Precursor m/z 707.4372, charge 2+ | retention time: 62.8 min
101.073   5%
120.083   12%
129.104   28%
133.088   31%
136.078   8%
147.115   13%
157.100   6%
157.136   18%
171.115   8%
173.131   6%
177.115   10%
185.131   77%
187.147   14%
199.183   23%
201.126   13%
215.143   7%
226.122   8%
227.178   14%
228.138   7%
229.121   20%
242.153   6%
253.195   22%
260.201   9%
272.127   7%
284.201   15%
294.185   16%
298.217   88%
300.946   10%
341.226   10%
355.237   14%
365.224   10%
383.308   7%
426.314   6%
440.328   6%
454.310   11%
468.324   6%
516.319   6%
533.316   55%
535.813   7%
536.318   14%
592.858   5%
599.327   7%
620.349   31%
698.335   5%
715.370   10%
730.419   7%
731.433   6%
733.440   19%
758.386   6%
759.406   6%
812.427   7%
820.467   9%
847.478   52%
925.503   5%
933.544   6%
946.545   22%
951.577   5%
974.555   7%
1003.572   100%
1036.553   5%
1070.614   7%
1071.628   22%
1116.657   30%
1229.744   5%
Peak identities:
- y1, 147.115
- y2, 294.185
- y3, 365.224
- y5, 533.316
- y6, 620.349
- y7, 733.440
- y8, 847.478
- y9, 946.545
- y10, 1003.572
- y11, 1116.657
- y12, 1229.744
- b2, 185.131
- b3, 298.217
- b5, 468.324
- y1-H2O, 129.104
- a2, 157.136
- a5, 440.328
- GV internal, 157.100
- LG internal, 171.115
- LS-CO internal, 173.131
- LL-CO internal, 199.183
- LS internal, 201.126
- LL internal, 227.178
- NL internal, 228.138
- LLG internal, 284.201
- ALLG internal, 355.237
- immonium F, 120.083
Peptide: LALLGVNLSPAAFK
How sure: 99%
Elemental formula: C67H112N16O17 | Precursor mass error: +14.6 ppm | Measured neutral mass: 1412.860 Da

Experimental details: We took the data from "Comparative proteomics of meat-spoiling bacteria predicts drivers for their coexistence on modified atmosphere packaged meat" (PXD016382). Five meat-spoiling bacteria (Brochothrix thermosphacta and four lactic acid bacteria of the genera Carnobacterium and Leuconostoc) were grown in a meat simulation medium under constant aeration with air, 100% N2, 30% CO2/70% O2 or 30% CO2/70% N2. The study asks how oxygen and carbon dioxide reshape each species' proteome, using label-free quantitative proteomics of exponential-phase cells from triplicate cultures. Enzyme used for proteolysis: trypsin. Mass spectrometer: Q Exactive HF-X. Fragmentation method: HCD.